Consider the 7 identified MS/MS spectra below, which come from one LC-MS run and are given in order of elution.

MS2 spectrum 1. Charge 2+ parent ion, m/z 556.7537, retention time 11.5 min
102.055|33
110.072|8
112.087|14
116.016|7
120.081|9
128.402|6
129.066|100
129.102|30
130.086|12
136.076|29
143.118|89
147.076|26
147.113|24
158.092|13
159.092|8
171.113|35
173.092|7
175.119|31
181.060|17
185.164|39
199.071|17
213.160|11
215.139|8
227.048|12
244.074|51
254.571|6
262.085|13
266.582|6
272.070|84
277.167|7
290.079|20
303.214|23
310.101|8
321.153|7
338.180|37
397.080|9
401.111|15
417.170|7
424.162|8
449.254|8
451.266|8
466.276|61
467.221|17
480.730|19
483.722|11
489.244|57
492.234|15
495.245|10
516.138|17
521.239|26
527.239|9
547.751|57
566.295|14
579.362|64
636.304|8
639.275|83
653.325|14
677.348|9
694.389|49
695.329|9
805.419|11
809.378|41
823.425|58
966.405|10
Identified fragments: 102.055 a1 | 112.087 imm. R-NH3 | 129.102 y1-H2O | 130.086 y1-NH3 | 136.076 imm. Y | 147.113 y1 | 262.085 a2 | 272.070 b2-H2O | 290.079 b2 | 303.214 y2 | 401.111 b3-H2O | 449.254 y3-NH3 | 466.276 y3 | 483.722 y7-NH3(2+) | 492.234 y7(2+) | 516.138 b4-H2O | 547.751 prec-H2O(2+) | 579.362 y4 | 694.389 y5 | 805.419 y6-H2O | 823.425 y6 | 966.405 b7
ID: EC(cam)EDIYRK [0.99]
PTMs: carbamidomethylation on C2
Formula: C46H73N13O17S
Bonds covered: 7 of 7

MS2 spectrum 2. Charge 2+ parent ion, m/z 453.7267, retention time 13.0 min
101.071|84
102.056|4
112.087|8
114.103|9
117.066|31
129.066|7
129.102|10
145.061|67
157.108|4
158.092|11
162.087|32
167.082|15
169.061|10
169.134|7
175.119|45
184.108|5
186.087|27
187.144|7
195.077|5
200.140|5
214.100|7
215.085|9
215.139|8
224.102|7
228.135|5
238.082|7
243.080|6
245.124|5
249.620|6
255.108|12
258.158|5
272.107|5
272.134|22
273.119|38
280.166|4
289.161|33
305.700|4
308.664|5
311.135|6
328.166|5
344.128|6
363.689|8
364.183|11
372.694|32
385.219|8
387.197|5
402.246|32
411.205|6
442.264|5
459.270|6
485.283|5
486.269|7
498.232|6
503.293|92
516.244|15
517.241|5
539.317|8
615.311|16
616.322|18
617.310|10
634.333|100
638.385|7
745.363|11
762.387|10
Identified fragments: 101.071 imm. Q | 112.087 imm. R-NH3 | 117.066 a2 | 145.061 b2 | 157.108 y1-H2O | 158.092 y1-NH3 | 175.119 y1 | 186.087 internal-GQ | 187.144 internal-TL-CO | 200.140 internal-LN-CO | 215.139 internal-TL | 228.135 internal-LN | 245.124 a3 | 255.108 b3-H2O | 272.134 y2-NH3 | 273.119 b3 | 289.161 y2 | 308.664 y5-H2O(2+) | 372.694 y6-H2O(2+) | 385.219 y3-NH3 | 402.246 y3 | 485.283 y4-H2O | 486.269 y4-NH3 | 503.293 y4 | 616.322 y5-H2O | 617.310 y5-NH3 | 634.333 y5 | 745.363 y6-NH3 | 762.387 y6
ID: SGQMTLNR [0.99]
PTMs: none
Formula: C35H63N13O13S
Bonds covered: 6 of 7

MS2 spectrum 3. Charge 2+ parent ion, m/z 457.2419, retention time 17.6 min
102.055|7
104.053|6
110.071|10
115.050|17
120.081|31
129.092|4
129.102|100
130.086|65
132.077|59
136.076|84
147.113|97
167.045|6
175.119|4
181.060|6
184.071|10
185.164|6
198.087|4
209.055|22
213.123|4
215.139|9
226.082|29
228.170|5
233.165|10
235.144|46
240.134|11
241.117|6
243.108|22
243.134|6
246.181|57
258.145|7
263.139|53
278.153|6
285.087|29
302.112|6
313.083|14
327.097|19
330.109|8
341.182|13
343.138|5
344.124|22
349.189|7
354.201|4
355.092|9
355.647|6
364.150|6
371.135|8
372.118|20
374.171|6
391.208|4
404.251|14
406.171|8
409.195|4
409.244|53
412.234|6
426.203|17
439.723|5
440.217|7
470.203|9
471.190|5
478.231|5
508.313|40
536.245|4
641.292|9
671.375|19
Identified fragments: 129.102 y1-H2O | 130.086 y1-NH3 | 136.076 imm. Y | 147.113 y1 | 226.082 b2-NH3 | 228.170 y2-H2O | 243.108 b2 | 246.181 y2 | 406.171 b3 | 409.244 y3 | 426.203 internal-YVY | 508.313 y4 | 671.375 y5
ID: NQYVYVK [0.99]
PTMs: none
Formula: C43H64N10O12
Bonds covered: 5 of 6

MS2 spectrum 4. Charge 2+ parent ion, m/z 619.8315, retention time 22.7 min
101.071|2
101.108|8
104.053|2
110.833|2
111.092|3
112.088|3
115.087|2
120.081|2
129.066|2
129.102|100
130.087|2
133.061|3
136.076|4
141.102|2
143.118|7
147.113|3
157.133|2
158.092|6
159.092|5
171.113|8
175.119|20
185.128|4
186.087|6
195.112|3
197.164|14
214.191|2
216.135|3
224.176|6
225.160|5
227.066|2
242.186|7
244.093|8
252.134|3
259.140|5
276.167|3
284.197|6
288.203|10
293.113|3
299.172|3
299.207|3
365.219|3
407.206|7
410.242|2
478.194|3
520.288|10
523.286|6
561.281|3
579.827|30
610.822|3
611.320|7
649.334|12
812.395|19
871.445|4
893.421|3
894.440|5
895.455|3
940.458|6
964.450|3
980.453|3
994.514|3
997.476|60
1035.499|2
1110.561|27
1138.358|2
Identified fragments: 101.071 imm. Q | 101.108 a1 | 104.053 imm. M | 112.088 imm. R-NH3 | 136.076 imm. Y | 143.118 internal-LG-CO | 158.092 y1-NH3 | 171.113 internal-LG | 175.119 y1 | 186.087 internal-GQ | 214.191 a2 | 224.176 b2-H2O | 225.160 b2-NH3 | 242.186 b2 | 259.140 y2-NH3 | 276.167 y2 | 293.113 internal-YE | 299.172 internal-LGQ | 299.207 b3 | 407.206 y3 | 410.242 b4-NH3 | 478.194 internal-GQYE | 520.288 y4 | 610.822 prec-H2O(2+) | 611.320 prec-NH3(2+) | 649.334 y5 | 812.395 y6 | 940.458 y7 | 980.453 y8-NH3 | 997.476 y8 | 1110.561 y9
ID: KLGQYEIMTR [0.99]
PTMs: none
Formula: C54H91N15O16S
Bonds covered: 9 of 9

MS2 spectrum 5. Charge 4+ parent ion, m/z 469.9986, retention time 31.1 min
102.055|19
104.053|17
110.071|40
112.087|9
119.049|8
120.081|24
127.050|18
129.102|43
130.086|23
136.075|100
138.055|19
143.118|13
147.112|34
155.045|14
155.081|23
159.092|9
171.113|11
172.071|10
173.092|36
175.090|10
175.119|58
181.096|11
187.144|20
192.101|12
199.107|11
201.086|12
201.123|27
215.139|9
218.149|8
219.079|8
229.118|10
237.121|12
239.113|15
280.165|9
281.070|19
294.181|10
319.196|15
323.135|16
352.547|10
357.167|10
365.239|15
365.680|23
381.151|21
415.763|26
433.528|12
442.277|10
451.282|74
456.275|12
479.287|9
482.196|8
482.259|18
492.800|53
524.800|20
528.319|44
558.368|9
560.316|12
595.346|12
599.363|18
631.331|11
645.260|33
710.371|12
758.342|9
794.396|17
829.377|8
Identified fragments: 104.053 imm. M | 110.071 imm. H | 112.087 imm. R-NH3 | 136.075 imm. Y | 175.119 y1 | 237.121 a2 | 323.135 b5(2+) | 365.239 y6(2+) | 381.151 internal-HQD | 415.763 y7(2+) | 442.277 y8-H2O(2+) | 451.282 y8(2+) | 482.196 internal-THQD | 492.800 y9-CH4SO(2+) | 524.800 y9(2+) | 528.319 y10-CH4SO(2+) | 560.316 y10(2+) | 599.363 y5-NH3 | 645.260 b5 | 758.342 b6 | 829.377 b7
ID: YTHQDIAM(ox)ATITALRR [0.90]
PTMs: oxidation on M8
Formula: C80H133N25O25S
Bonds covered: 7 of 15

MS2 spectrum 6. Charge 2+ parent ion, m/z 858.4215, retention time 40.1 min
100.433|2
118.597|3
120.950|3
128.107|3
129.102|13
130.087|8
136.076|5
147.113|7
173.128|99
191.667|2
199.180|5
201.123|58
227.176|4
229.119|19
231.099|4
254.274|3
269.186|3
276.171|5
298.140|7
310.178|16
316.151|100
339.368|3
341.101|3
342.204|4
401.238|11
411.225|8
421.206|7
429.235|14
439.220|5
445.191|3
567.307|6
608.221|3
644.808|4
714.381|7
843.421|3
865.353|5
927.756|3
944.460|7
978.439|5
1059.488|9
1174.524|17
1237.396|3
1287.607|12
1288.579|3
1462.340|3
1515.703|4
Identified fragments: 129.102 y1-H2O | 130.087 y1-NH3 | 136.076 imm. Y | 147.113 y1 | 173.128 a2 | 199.180 internal-LL-CO | 201.123 b2 | 227.176 internal-LL | 229.119 internal-ID | 231.099 internal-TE | 276.171 internal-FK | 298.140 b3-H2O | 310.178 y2 | 316.151 b3 | 342.204 internal-IDL | 401.238 a4 | 411.225 b4-H2O | 421.206 y3-H2O | 429.235 b4 | 439.220 y3 | 445.191 internal-LDDT | 567.307 y4 | 714.381 y5 | 843.421 y6 | 944.460 y7 | 1059.488 y8 | 1174.524 y9 | 1287.607 y10 | 1515.703 y12
ID: SIDLLDDTEFKEYK [0.99]
PTMs: none
Formula: C77H118N16O28
Bonds covered: 12 of 13

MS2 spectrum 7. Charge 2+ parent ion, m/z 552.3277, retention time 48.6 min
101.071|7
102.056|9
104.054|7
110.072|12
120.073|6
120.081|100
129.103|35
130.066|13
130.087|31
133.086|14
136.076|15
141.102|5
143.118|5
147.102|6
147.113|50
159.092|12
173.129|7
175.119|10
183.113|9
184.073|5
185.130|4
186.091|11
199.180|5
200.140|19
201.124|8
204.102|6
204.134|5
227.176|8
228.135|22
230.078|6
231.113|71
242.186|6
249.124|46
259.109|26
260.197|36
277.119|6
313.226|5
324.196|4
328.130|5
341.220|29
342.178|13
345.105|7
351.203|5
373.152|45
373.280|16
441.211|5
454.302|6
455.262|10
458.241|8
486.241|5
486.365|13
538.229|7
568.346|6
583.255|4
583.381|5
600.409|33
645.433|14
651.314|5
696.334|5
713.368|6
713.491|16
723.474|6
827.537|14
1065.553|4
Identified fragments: 102.056 a1 | 120.081 imm. F | 129.103 y1-H2O | 130.087 y1-NH3 | 147.113 y1 | 199.180 internal-LL-CO | 200.140 internal-NI-CO | 227.176 internal-LL | 228.135 internal-NI | 242.186 y2-H2O | 249.124 a2 | 259.109 b2-H2O | 260.197 y2 | 277.119 b2 | 341.220 internal-INL | 342.178 internal-NIN | 373.152 b3-H2O | 373.280 y3 | 454.302 internal-INLL | 455.262 internal-NINL | 486.241 b4-H2O | 486.365 y4 | 583.381 y5-NH3 | 600.409 y5 | 713.368 b6-H2O | 713.491 y6 | 827.537 y7
ID: EFNINLLLK [0.99]
PTMs: none
Formula: C52H86N12O14
Bonds covered: 7 of 8

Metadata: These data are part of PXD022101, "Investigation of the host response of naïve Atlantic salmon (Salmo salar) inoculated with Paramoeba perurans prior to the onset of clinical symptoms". The specimen is from Salmo salar. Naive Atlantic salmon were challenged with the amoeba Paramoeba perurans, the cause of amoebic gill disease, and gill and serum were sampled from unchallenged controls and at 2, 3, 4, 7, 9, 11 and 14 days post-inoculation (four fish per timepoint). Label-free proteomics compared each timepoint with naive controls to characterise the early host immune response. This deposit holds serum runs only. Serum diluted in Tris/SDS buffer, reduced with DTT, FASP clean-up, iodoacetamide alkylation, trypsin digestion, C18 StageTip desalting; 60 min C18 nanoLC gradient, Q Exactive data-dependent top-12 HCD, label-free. Sample conditions: material: blood serum. The protease here was trypsin. MS instrument: Q Exactive | fragmentation: HCD.